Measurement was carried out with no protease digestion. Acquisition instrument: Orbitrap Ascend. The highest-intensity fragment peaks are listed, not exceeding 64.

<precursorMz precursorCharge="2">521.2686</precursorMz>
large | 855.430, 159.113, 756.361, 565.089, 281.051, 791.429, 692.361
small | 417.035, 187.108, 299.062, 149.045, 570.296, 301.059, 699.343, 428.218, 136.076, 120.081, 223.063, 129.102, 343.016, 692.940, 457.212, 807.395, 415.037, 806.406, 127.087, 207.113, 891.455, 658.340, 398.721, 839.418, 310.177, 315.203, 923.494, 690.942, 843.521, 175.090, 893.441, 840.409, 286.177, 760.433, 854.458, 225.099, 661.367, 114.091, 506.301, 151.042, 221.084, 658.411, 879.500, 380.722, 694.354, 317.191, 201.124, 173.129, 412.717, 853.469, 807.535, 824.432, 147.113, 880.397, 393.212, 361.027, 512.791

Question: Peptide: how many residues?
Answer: Residues: 9.

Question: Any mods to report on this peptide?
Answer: Yes, record oxidation on M7.

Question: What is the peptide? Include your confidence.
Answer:
1) SVVGELM[Oxidation]YK: very high, 99%

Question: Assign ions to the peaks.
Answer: 855.430: y_7+; 159.113: a_2+; 756.361: y_6+; 791.429: y_7-CH4SO+; 692.361: y_6-CH4SO+; 187.108: b_2+; 570.296: y_4+; 699.343: y_5+; 428.218: y_7++; 136.076: Imm-Y; 129.102: y_1-H2O+; 457.212: y_3+; 310.177: y_2+; 286.177: b_3+; 506.301: y_4-CH4SO+; 147.113: y_1+; 393.212: y_3-CH4SO+